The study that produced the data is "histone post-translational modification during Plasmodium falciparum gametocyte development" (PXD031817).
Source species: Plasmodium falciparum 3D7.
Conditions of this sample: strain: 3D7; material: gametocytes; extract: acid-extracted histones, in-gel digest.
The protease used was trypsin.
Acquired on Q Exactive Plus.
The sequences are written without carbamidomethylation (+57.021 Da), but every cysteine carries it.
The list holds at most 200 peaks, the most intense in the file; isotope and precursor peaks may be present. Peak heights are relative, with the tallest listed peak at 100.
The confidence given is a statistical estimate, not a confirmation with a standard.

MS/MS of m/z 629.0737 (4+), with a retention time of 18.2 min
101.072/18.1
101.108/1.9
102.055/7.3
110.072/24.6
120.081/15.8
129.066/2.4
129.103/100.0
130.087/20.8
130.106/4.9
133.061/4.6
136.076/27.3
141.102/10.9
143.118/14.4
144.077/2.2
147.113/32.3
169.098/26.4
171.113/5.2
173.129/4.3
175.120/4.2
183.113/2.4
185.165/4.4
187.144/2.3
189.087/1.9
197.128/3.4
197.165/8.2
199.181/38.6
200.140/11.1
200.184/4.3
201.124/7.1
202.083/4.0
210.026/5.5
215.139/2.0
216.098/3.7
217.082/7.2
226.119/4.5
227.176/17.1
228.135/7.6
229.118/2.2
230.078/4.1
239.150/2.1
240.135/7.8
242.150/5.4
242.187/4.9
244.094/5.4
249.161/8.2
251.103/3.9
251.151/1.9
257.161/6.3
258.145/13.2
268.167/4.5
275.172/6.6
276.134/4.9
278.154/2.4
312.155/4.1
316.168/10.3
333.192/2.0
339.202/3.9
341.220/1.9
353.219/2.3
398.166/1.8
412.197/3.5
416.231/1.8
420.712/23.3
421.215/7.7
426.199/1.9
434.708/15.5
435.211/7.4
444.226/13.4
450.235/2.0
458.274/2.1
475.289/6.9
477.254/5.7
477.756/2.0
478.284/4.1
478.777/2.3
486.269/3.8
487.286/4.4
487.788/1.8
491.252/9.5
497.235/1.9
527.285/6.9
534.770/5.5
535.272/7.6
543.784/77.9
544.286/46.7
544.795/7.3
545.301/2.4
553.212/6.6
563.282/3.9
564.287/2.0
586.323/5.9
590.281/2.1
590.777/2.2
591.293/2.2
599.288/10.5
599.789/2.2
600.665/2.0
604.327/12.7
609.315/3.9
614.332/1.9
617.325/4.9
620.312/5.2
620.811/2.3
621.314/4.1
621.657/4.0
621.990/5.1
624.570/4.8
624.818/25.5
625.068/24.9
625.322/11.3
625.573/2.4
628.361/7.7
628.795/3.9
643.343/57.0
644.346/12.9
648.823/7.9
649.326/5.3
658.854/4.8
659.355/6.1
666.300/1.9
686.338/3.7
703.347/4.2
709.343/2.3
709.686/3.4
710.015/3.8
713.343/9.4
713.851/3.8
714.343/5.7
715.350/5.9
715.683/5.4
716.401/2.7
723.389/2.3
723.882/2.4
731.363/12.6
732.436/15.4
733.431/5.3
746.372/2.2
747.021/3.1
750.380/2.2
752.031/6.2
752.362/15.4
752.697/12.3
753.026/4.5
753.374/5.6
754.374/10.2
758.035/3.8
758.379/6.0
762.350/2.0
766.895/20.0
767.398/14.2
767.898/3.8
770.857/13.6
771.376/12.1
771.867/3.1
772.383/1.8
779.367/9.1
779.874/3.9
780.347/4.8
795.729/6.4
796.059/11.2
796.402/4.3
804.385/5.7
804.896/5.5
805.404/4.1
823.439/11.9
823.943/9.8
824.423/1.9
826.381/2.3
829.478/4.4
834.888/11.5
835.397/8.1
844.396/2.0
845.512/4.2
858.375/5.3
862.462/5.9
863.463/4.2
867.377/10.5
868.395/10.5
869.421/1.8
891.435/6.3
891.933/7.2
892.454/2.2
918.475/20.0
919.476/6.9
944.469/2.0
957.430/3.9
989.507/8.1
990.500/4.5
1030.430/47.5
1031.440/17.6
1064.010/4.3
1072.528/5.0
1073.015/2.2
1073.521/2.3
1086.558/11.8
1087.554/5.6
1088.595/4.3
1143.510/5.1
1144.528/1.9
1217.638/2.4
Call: KIQSNCHLSEVEDQIKESIQK
Probability correct: 0.99
Alternative assignments: none
Modified residues: only the fixed ones
Share of listed intensity explained: 37%
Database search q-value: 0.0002
Protein match: ATP synthase subunit alpha (PF3D7_0217100, O96252)
Residues whose order the peaks leave open: N5-H7
Peak assignments:
* 147.113 = y1
* 275.172 = y2
* 475.289 = y4
* 604.327 = y5
* 845.512 = y7
* 487.286 = y8^2
* 1088.595 = y9
* 1217.638 = y10
* 658.854 = y11^2
* 766.895 = y13^2
* 823.439 = y14^2
* 686.338 = y17^3
* 1072.528 = y18^2
* 715.350 = y18^3
* 758.035 = y19^3
* 795.729 = y20^3
* 242.187 = b2
* 434.708 = b7^2
* 491.252 = b8^2
* 534.770 = b9^2
* 599.288 = b10^2
* 648.823 = b11^2
* 713.343 = b12^2
* 770.857 = b13^2
* 834.888 = b14^2
* 891.435 = b15^2
* 709.343 = b18^3
* 129.103 = y1-H2O
* 130.087 = y1-NH3
* 257.161 = y2-H2O
* 258.145 = y2-NH3
* 586.323 = y5-H2O
* 478.284 = y8-H2O^2
* 478.777 = y8-NH3^2
* 758.379 = y13-NH3^2
* 1064.010 = y18-NH3^2
* 353.219 = b3-NH3
* 426.199 = b7-NH3^2
* 590.281 = b10-H2O^2
* 590.777 = b10-NH3^2
* 762.350 = b13-NH3^2
* 826.381 = b14-NH3^2
* 101.108 = a1
* 624.570 = parent-H2O^4
* 624.818 = parent-NH3^4
* 101.072 = immonium Q
* 102.055 = immonium E
* 110.072 = immonium H
* 130.106 = y1-H2O iso1
* 435.211 = b7^2 iso1
* 487.788 = y8^2 iso1
* 599.789 = b10^2 iso1
* 625.068 = parent-NH3^4 iso1
* 625.322 = parent-NH3^4 iso2
* 625.573 = parent-NH3^4 iso3
* 649.326 = b11^2 iso1
* 659.355 = y11^2 iso1
* 713.851 = b12^2 iso1
* 715.683 = y18^3 iso1
* 767.398 = y13^2 iso1
* 767.898 = y13^2 iso2
* 796.059 = y20^3 iso1
* 823.943 = y14^2 iso1
* 891.933 = b15^2 iso1